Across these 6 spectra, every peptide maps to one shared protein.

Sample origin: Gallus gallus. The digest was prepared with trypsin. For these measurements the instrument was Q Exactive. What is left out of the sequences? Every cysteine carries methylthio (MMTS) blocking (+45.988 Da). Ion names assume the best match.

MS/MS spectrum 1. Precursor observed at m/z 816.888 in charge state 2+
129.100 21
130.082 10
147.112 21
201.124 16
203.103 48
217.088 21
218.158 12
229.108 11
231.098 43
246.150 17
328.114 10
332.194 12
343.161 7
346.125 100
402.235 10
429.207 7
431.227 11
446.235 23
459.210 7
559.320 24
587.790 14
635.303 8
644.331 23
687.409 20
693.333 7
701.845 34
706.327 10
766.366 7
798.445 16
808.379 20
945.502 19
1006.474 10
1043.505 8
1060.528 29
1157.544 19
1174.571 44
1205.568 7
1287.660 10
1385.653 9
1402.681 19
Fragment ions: {"y1": 147.11, "y2-NH3": 201.12, "a2": 203.10, "b2": 231.10, "b3-H2O": 328.11, "y3": 332.19, "int DLN": 343.16, "b3": 346.13, "y4-NH3": 429.21, "y4": 446.24, "b4": 459.21, "y5": 559.32, "y10++": 587.79, "y11++": 644.33, "y6": 687.41, "y12-NH3++": 693.33, "y12++": 701.85, "y13++": 766.37, "y7-H2O": 798.45, "precursor-NH3++": 808.38, "y8": 945.50, "y9-NH3": 1043.51, "y9": 1060.53, "y10-NH3": 1157.54, "y10": 1174.57, "y11": 1287.66, "y12-NH3": 1385.65, "y12": 1402.68}
Possible identities: {"TEDLNDEEKLNNAK": "99%"}

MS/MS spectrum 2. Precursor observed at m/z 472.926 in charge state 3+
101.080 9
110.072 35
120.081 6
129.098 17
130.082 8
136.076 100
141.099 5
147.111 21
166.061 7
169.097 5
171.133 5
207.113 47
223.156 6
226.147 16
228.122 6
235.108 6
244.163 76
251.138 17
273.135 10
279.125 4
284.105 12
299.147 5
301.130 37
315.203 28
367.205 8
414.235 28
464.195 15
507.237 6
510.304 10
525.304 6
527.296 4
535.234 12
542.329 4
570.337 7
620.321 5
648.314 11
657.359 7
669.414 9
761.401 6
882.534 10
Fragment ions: {"immonium H": 110.07, "immonium Y": 136.08, "y1": 147.11, "int AP": 169.10, "a2": 207.11, "b2": 235.11, "y2": 244.16, "int YH-CO": 273.14, "int YH": 301.13, "y3": 315.20, "int YYH": 464.20, "a4": 507.24, "y9++": 510.30, "y5-NH3": 525.30, "int YHLL": 527.30, "b4": 535.23, "y5": 542.33, "a5": 620.32, "b5": 648.31, "b6": 761.40, "y8": 882.53}
Possible identities: {"AYYHLLNQVAPK": "99%"}

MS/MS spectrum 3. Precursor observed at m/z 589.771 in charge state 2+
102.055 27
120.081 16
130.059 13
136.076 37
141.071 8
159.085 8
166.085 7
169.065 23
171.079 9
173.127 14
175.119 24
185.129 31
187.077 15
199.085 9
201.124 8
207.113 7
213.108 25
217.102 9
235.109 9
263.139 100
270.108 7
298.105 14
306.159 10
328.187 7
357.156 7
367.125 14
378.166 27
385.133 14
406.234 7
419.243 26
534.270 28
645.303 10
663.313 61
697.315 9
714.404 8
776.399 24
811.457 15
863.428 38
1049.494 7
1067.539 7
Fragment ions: {"a1": 102.06, "y1": 175.12, "b3-H2O": 298.11, "y2": 306.16, "b4-H2O": 385.13, "y3": 419.24, "y4": 534.27, "y5-H2O": 645.30, "y5": 663.31, "y6": 776.40, "y7": 863.43, "y9": 1049.49}
Possible identities: {"EGESLEDLMR": "99%"}

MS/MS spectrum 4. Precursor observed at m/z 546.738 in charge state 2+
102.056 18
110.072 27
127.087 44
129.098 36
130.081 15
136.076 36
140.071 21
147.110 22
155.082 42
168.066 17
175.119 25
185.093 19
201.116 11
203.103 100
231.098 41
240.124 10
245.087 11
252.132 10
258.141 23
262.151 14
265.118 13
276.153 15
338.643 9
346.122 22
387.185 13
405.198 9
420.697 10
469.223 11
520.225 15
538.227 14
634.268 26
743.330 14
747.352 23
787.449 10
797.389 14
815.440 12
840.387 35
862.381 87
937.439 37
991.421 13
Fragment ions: {"immonium E": 102.06, "a2": 203.10, "b2": 231.10, "y2": 276.15, "b3": 346.12, "y3-H2O": 387.19, "y3": 405.20, "y4": 520.23, "precursor-NH3++": 538.23, "y5": 634.27, "y6": 747.35, "y7": 862.38, "y8": 991.42}
Possible identities: {"TEDLNDEEK": "99%"}

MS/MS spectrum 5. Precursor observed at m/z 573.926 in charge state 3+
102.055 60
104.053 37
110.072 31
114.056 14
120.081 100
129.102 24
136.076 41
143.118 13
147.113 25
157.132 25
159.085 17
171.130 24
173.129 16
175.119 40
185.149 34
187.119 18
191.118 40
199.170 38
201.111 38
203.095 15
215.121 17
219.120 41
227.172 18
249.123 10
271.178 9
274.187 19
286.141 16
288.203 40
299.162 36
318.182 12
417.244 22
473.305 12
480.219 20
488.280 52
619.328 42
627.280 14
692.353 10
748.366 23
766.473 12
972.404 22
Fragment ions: {"immonium E": 102.06, "immonium M": 104.05, "immonium H": 110.07, "b1": 114.06, "immonium F": 120.08, "y1": 175.12, "y2-NH3": 271.18, "y2": 288.20, "y3": 417.24, "b5": 480.22, "y4": 488.28, "y5": 619.33, "b6": 627.28, "y6": 748.37, "b9": 972.40}
Possible identities: {"[+42.0106]-ASAAHFSEEEMAELR": "99%"}

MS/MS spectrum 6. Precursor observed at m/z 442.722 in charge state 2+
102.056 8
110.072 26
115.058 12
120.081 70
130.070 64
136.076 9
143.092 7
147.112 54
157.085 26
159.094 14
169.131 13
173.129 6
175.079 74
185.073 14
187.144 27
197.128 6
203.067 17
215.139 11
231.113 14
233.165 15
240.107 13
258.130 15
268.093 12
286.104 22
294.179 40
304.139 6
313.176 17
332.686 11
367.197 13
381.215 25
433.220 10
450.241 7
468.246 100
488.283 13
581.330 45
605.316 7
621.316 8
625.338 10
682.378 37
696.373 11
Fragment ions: {"immonium F": 120.08, "y1": 147.11, "int TI-CO": 187.14, "int TI-H2O": 197.13, "b2": 203.07, "int TI": 215.14, "b3-H2O": 286.10, "y2": 294.18, "y6-H2O++": 332.69, "y3": 381.22, "y4": 468.25, "y5": 581.33, "y6": 682.38}
Possible identities: {"DSTISSFK": "99%"}

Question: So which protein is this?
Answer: Lymphocyte cytosolic protein 1 (LCP1, A0A8V0XLM7).

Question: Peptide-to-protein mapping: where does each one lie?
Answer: ASAAHFSEEEMAELR (41-55), EGESLEDLMR (290-299), AYYHLLNQVAPK (334-345), DSTISSFK (571-578), TEDLNDEEK (607-615), TEDLNDEEKLNNAK (607-620).

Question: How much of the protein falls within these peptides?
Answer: Covered: 59 of 663 residues = 9%.